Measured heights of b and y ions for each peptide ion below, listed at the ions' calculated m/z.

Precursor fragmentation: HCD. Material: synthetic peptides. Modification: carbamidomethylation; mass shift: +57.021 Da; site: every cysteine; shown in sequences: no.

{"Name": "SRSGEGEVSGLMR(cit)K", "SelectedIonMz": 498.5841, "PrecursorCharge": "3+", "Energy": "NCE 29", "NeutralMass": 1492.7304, "mass": [147.113, 304.198, 346.692, 352.154, 401.688, 435.238, 445.204, 489.258, 517.237, 574.258, 605.344, 692.376, 703.301, 791.444, 802.369, 946.422], "int": [10, 4, 5, 5, 3, 10, 4, 3, 11, 15, 24, 52, 100, 4, 20, 5], "assignment": ["y1", "y2", "y6(2+)", "b7(2+)", "b8(2+)", "y3", "b9(2+)", "y9(2+)", "b5", "b6", "y5", "y6", "b7", "y7", "b8", "b10"]}

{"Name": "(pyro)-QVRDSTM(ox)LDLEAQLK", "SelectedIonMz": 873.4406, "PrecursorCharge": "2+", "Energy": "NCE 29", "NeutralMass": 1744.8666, "mass": [147.113, 260.197, 459.293, 482.236, 579.777, 644.298, 679.816, 701.419, 743.846, 817.351, 1045.462, 1158.546, 1287.589, 1358.626, 1486.684, 1599.768], "int": [60, 61, 61, 15, 50, 20, 16, 42, 15, 24, 100, 48, 56, 16, 21, 14], "assignment": ["y1", "y2", "y4", "b4", "b10(2+)", "b11(2+)", "b12(2+)", "y6", "b13(2+)", "b7", "b9", "b10", "b11", "b12", "b13", "b14"]}

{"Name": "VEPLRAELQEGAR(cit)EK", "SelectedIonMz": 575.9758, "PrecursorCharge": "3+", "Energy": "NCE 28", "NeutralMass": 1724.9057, "mass": [147.113, 229.118, 276.155, 433.241, 504.278, 561.299, 644.336, 647.344, 690.342, 700.878, 749.405, 795.436, 813.926, 818.400, 908.520], "int": [2, 34, 7, 1, 1, 10, 2, 4, 11, 3, 100, 2, 4, 2, 1], "assignment": ["y1", "b2", "y2", "y3", "y4", "y5", "y11(2+)", "b12(2+)", "y6", "y12(2+)", "y13(2+)", "b7", "y14(2+)", "y7", "b8"]}

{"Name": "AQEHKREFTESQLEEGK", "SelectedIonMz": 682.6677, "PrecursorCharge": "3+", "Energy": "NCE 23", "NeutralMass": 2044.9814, "mass": [147.113, 200.103, 204.134, 329.146, 333.177, 440.225, 466.204, 513.759, 564.283, 575.304, 594.299, 628.805, 672.321, 726.852, 736.350, 790.394, 790.899, 792.892, 857.413, 859.429, 919.437, 921.935, 923.950, 950.445, 1020.484], "int": [7, 22, 68, 13, 28, 14, 5, 24, 16, 5, 7, 38, 8, 24, 27, 21, 21, 19, 72, 44, 8, 100, 58, 28, 7], "assignment": ["y1", "b2", "y2", "b3", "y3", "b7(2+)", "b4", "b8(2+)", "b9(2+)", "y5", "b5", "b10(2+)", "b11(2+)", "y12(2+)", "b12(2+)", "y7", "y13(2+)", "b13(2+)", "b14(2+)", "y14(2+)", "y8", "b15(2+)", "y15(2+)", "b16(2+)", "y9"]}

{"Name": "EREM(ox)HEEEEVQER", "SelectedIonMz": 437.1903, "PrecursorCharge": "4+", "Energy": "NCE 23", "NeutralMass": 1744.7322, "mass": [175.119, 208.100, 216.614, 266.148, 286.151, 304.162, 414.669, 415.194, 432.220, 479.190, 531.289, 543.711, 608.233, 657.767, 699.288, 828.331], "int": [7, 2, 3, 2, 2, 21, 3, 25, 58, 9, 6, 39, 100, 8, 1, 1], "assignment": ["y1", "b3(2+)", "y3(2+)", "y4(2+)", "b2", "y2", "b6(2+)", "b3", "y3", "b7(2+)", "y4", "b8(2+)", "b9(2+)", "b10(2+)", "b5", "b6"]}

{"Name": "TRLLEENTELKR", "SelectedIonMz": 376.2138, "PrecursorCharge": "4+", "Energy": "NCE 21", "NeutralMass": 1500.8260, "mass": [175.119, 186.124, 208.653, 242.666, 258.156, 303.214, 307.187, 323.698, 371.240, 371.708, 377.872, 380.719, 416.298, 445.241, 467.600, 484.324, 509.762, 545.341, 566.304, 613.367, 646.388, 760.431], "int": [7, 3, 7, 4, 24, 6, 9, 13, 94, 24, 3, 39, 14, 73, 7, 56, 100, 9, 10, 14, 8, 6], "assignment": ["y1", "b3(2+)", "y3(2+)", "b4(2+)", "b2", "y2", "b5(2+)", "y5(2+)", "b3", "b6(2+)", "y9(3+)", "y6(2+)", "y3", "y7(2+)", "y11(3+)", "b4", "y8(2+)", "y4", "y9(2+)", "b5", "y5", "y6"]}

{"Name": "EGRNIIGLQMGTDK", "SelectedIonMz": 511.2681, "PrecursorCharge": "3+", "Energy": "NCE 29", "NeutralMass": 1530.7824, "mass": [147.113, 262.140, 285.653, 340.158, 342.195, 363.187, 370.706, 420.209, 427.248, 457.215, 491.277, 551.249, 570.299, 679.308, 683.383, 701.877, 740.405, 792.392, 849.413, 853.489, 962.498, 981.548], "int": [3, 5, 8, 3, 3, 5, 3, 24, 1, 10, 1, 45, 71, 25, 17, 1, 42, 9, 100, 14, 5, 6], "assignment": ["y1", "y2", "b5(2+)", "y6(2+)", "b6(2+)", "y3", "b7(2+)", "y4", "b8(2+)", "b4", "b9(2+)", "y5", "b5", "y6", "b6", "y13(2+)", "b7", "y7", "y8", "b8", "y9", "b9"]}

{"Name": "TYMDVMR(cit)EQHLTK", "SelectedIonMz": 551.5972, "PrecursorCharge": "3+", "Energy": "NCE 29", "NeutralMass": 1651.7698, "mass": [147.113, 248.160, 265.118, 361.245, 396.159, 456.749, 498.303, 511.186, 522.269, 571.803, 626.362, 629.316, 694.837, 755.405, 776.368, 912.490, 1043.530, 1142.599, 1257.626], "int": [9, 18, 43, 9, 1, 3, 13, 3, 14, 18, 10, 30, 100, 40, 14, 13, 12, 2, 2], "assignment": ["y1", "y2", "b2", "y3", "b3", "y7(2+)", "y4", "b4", "y8(2+)", "y9(2+)", "y5", "y10(2+)", "y11(2+)", "y6", "y12(2+)", "y7", "y8", "y9", "y10"]}

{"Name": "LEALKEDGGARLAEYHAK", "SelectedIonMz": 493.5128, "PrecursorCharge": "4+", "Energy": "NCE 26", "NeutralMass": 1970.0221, "mass": [147.113, 218.150, 243.134, 314.171, 515.599, 518.272, 553.293, 558.301, 576.972, 586.812, 619.987, 644.326, 708.847, 772.894], "int": [2, 2, 17, 2, 11, 1, 11, 2, 100, 11, 60, 8, 12, 10], "assignment": ["y1", "y2", "b2", "b3", "y14(3+)", "y4", "y15(3+)", "y10(2+)", "y16(3+)", "y11(2+)", "y17(3+)", "y12(2+)", "y13(2+)", "y14(2+)"]}

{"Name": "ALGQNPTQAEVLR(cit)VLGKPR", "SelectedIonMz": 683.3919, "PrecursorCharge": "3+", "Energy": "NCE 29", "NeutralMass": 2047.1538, "mass": [185.128, 242.150, 272.172, 335.224, 370.208, 400.267, 457.288, 484.251, 570.372, 584.364, 619.883, 669.441, 734.436, 782.962, 826.526, 839.984, 904.013, 932.524, 939.610, 1038.678, 1238.758], "int": [26, 5, 10, 2, 6, 2, 17, 11, 13, 2, 6, 14, 8, 100, 3, 44, 3, 40, 8, 2, 2], "assignment": ["b2", "b3", "y2", "y6(2+)", "b4", "y3", "y4", "b5", "y5", "y10(2+)", "y11(2+)", "y6", "y13(2+)", "y14(2+)", "y7", "y15(2+)", "y16(2+)", "y17(2+)", "y8", "y9", "y11"]}

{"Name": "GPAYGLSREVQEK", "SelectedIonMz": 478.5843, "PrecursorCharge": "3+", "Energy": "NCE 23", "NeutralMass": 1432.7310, "mass": [147.113, 155.081, 226.119, 276.155, 389.182, 438.233, 494.775, 523.285, 604.817, 640.336, 688.862], "int": [1, 19, 11, 1, 2, 2, 3, 39, 56, 100, 1], "assignment": ["y1", "b2", "b3", "y2", "b4", "y7(2+)", "y8(2+)", "y9(2+)", "y10(2+)", "y11(2+)", "y12(2+)"]}

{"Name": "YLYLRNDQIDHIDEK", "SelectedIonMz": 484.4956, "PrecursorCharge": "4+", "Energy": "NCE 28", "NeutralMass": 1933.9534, "mass": [147.113, 276.155, 277.155, 321.166, 378.680, 391.182, 461.560, 499.251, 504.266, 553.609, 553.942, 591.304, 641.325, 691.837, 748.379, 756.352, 829.910, 830.410, 869.436], "int": [12, 35, 24, 8, 4, 5, 2, 15, 7, 100, 71, 43, 11, 5, 12, 18, 5, 5, 2], "assignment": ["y1", "y2", "b2", "y5(2+)", "y6(2+)", "y3", "y11(3+)", "y8(2+)", "y4", "y13(3+)", "b13(3+)", "y14(3+)", "y5", "y11(2+)", "y12(2+)", "y6", "y13(2+)", "b13(2+)", "y7"]}

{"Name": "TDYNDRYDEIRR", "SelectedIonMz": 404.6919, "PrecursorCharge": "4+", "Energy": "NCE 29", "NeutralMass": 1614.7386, "mass": [175.119, 217.082, 222.656, 287.177, 336.518, 344.690, 374.860, 412.874, 426.222, 467.229, 504.273, 505.571, 561.786, 618.808], "int": [8, 5, 35, 26, 9, 1, 2, 10, 3, 98, 3, 100, 1, 4], "assignment": ["y1", "b2", "y3(2+)", "y4(2+)", "y7(3+)", "y5(2+)", "y8(3+)", "y9(3+)", "y6(2+)", "y10(3+)", "y7(2+)", "y11(3+)", "y8(2+)", "y9(2+)"]}

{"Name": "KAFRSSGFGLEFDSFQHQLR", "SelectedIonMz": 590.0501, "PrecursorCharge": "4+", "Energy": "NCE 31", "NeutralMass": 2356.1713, "mass": [175.119, 277.164, 288.203, 341.193, 414.727, 416.262, 441.235, 458.243, 469.746, 515.757, 526.288, 553.320, 589.291, 590.809, 653.812, 664.343, 681.379, 710.354, 720.020, 721.857, 734.394, 738.865, 743.699, 765.373, 812.399, 828.448, 881.463, 915.480, 938.484, 1030.506, 1051.568, 1177.575, 1180.611], "int": [18, 17, 16, 3, 21, 33, 5, 69, 16, 23, 25, 74, 51, 77, 48, 17, 46, 12, 32, 24, 5, 21, 100, 20, 4, 35, 5, 23, 12, 17, 3, 8, 4], "assignment": ["y1", "y4(2+)", "y2", "y5(2+)", "y6(2+)", "y3", "b8(2+)", "y7(2+)", "b9(2+)", "y8(2+)", "b10(2+)", "y4", "y9(2+)", "b11(2+)", "y10(2+)", "b12(2+)", "y5", "y11(2+)", "y18(3+)", "b13(2+)", "b7", "y12(2+)", "y19(3+)", "b14(2+)", "y13(2+)", "y6", "b8", "y7", "b9", "y8", "b10", "y9", "b11"]}